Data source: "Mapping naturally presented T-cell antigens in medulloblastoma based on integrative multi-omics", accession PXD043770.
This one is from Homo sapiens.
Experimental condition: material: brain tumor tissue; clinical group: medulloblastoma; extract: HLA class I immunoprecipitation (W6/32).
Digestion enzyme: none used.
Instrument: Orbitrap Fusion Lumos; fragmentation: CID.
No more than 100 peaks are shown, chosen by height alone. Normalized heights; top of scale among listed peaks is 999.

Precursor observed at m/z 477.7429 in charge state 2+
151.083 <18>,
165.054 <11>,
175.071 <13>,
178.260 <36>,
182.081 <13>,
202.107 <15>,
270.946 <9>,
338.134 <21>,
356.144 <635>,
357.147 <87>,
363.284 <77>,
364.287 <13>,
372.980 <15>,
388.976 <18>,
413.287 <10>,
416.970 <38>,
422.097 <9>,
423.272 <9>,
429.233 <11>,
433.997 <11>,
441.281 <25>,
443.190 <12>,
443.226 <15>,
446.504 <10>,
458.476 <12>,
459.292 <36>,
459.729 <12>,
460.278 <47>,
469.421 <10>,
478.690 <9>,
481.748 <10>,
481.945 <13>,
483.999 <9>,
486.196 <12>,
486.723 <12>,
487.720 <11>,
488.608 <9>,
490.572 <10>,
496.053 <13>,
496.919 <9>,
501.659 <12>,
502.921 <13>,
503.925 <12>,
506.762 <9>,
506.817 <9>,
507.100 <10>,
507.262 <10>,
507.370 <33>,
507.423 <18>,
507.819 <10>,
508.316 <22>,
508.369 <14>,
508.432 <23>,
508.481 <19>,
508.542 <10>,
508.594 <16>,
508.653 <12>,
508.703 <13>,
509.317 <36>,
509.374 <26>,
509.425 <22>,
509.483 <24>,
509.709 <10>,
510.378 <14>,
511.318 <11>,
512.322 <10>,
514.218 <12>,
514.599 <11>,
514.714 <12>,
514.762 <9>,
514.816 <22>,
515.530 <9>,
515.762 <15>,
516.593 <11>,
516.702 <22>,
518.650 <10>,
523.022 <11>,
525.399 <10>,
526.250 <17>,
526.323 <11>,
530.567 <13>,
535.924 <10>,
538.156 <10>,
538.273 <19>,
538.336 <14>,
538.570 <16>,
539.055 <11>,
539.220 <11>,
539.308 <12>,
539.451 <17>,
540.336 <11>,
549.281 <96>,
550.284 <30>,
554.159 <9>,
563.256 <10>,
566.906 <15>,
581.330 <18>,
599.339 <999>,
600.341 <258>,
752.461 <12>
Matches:
#1 LSDLGISSY	toss-up
Fragment annotation:
599.339,b6
356.144,y3
600.341,b6 iso1
357.147,y3 iso1
338.134,y3-H2O
581.330,b6-H2O
526.250,y5
175.071,SS internal
182.081,y1
429.233,b4